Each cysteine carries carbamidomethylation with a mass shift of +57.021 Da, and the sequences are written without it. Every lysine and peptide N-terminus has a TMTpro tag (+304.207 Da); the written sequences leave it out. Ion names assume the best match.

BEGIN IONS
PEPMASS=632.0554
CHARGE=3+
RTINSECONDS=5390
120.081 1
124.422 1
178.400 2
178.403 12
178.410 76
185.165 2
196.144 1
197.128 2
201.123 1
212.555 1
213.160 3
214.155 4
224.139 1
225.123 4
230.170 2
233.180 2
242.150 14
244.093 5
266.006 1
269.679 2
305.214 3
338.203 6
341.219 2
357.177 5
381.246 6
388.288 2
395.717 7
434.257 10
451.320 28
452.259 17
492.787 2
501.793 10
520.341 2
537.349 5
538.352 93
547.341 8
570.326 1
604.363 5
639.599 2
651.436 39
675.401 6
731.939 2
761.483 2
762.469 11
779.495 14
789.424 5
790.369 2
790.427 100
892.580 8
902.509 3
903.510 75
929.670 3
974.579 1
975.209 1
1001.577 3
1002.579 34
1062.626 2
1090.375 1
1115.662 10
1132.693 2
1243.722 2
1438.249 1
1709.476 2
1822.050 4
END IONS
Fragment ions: [(185.165, "int. LV-CO"), (201.123, "int. IS"), (213.160, "int. LV"), (214.155, "int. LQ-CO"), (242.150, "int. LQ"), (244.093, "int. GAD"), (269.679, "y2++"), (305.214, "intact tag"), (341.219, "int. VLQ"), (357.177, "int. IGAD"), (381.246, "y4-H2O++"), (434.257, "b1+"), (451.320, "y1+"), (520.341, "y2-H2O+"), (538.352, "y2+"), (547.341, "b2+"), (604.363, "b3+"), (651.436, "y3+"), (675.401, "b4+"), (761.483, "y4-H2O+"), (762.469, "y4-NH3+"), (779.495, "y4+"), (790.427, "b5+"), (892.580, "y5+"), (903.510, "b6+"), (974.579, "a7+"), (1002.579, "b7+"), (1115.662, "b8+"), (1243.722, "b9+")]
Sequences that fit:
#1 EIGADLVLQISK [99%]
Formula: C73[13C]14H150N16[15N]4O25; Theoretical neutral mass: 1893.1432 Da; Error: +0.6 ppm; Explained intensity: 72%; Backbone bonds with an ion: 11 of 11; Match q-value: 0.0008; Protein: Sorbitol dehydrogenase (SORD, Q00796); Location: 215-226; Measured neutral mass: 1893.144 Da

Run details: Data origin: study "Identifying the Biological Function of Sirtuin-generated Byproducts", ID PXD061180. Origin (species): Homo sapiens. Experimental condition: strain: HCT116; material: cell lysate; extract: soluble fraction after 48-58 °C heat gradient; multiplexed treatments: water control, O-acetyl-ADP-ribose, ADP-ribose, nicotinamide, NAD, AMP (1 mM each). Cleaved with trypsin. For these measurements the instrument was Orbitrap Fusion Lumos and fragmentation was done by HCD.